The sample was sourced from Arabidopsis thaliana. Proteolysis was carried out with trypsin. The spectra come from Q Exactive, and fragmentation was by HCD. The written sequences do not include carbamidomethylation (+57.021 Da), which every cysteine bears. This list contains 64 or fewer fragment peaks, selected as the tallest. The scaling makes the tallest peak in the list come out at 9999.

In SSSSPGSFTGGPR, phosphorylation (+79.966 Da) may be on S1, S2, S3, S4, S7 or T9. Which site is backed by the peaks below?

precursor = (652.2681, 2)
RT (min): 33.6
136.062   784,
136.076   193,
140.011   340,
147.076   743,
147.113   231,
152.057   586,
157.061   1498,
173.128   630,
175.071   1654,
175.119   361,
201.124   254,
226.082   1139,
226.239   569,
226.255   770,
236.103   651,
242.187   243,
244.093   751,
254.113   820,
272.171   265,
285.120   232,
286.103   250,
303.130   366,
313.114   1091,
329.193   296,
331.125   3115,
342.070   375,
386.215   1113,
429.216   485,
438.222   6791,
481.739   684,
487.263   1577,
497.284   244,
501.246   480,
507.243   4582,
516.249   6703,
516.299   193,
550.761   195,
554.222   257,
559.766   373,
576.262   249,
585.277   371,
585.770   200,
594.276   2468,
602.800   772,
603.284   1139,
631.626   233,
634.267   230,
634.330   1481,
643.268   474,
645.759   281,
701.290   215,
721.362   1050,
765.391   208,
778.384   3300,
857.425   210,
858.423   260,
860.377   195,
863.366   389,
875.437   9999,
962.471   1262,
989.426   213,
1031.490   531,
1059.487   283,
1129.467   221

So it is S3: SSS(ph)SPGSFTGGPR. Placement on S3 fits b2 at 175.071 and y11 at 1129.467; placement on S2 does not. Supporting ion data: b3 at 342.070, y10++ at 481.739 and y10 at 962.471. Fit: S3, not S4. b2 at 175.071 and y11 at 1129.467 can be explained by S3 but not by S1.

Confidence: 99%
Fragment annotation: 175.119: y1; 272.171: y2; 329.193: y3; 386.215: y4; 487.263: y5; 634.330: y6; 721.362: y7; 778.384: y8; 875.437: y9; 438.222: y9++; 962.471: y10; 481.739: y10++; 1129.467: y11; 175.071: b2; 342.070: b3; 857.425: y9-H2O; 429.216: y9-H2O++; 1031.490: y11-H3PO4; 516.249: y11-H3PO4++; 559.766: y12-H3PO4++; 157.061: b2-H2O; 244.093: b3-H3PO4; 331.125: b4-H3PO4; 147.076: a2; 603.284: parent-H3PO4++; 643.268: parent-H2O++